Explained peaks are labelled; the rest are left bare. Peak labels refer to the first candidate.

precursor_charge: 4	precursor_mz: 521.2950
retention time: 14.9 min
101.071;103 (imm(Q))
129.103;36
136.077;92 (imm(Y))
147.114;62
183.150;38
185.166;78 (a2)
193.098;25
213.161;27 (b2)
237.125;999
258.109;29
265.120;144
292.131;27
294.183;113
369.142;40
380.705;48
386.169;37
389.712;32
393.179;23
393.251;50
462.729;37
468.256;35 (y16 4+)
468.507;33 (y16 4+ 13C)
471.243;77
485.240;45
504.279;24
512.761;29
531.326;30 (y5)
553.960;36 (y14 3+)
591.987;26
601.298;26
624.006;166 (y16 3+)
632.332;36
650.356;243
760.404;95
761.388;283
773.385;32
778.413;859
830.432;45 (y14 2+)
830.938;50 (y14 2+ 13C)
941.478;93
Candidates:
- VLPISERHEKYAQSVVAR 60%
Precursor neutral mass: 2081.151 Da
Further peaks fit a co-eluting peptide: TYQEQVFK/2 at m/z 521.77, with 147.11 y1, 265.12 b2, 294.18 y2, 393.18 b3, 393.25 y3, 650.36 y5, 778.41 y6, 941.48 y7

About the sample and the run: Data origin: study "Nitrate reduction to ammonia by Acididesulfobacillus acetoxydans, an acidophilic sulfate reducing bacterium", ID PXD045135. Organism of origin: Acididesulfobacillus acetoxydans. Conditions of this sample: strain: DSM 29876; material: cells; medium: anoxic basal medium with glycerol and yeast extract; time: mid-exponential phase; treatment: sulfate as electron acceptor (20 mM sulfate). Protease: trypsin. Run on Orbitrap Exploris 480, fragmented with HCD.